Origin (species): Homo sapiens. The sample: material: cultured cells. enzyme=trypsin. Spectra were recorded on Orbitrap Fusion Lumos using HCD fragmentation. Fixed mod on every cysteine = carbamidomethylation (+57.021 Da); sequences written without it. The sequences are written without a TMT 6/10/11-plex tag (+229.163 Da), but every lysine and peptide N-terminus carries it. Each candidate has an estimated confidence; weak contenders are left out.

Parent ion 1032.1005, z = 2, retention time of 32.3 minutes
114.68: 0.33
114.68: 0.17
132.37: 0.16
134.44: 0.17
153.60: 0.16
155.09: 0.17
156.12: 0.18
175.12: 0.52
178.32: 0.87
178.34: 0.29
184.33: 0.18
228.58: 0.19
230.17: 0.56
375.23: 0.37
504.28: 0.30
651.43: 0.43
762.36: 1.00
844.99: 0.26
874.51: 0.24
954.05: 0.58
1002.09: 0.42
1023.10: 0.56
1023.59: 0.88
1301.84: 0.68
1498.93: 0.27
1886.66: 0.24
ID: KKELDEEESIR - 0.90
Molecular formula: C81[13C]12H158N19[15N]3O29; Calculated mass: 2062.1879 Da; Explained intensity: 55%; Backbone bonds with an ion: 4 of 10; Source protein: KIF-binding protein (KIFBP, Q96EK5); Position in protein: 349-359; Organism: Homo sapiens; Measured neutral mass: 2062.186 Da; Order taken from the database: K1-D5, S9-I10
Ions assigned:
175.12  y1
375.23  y3
504.28  y4
762.36  y6
1301.84  b5
651.43  b5^2
844.99  b8^2
1023.10  prec-H2O^2
1023.59  prec-NH3^2
230.17  cleaved tag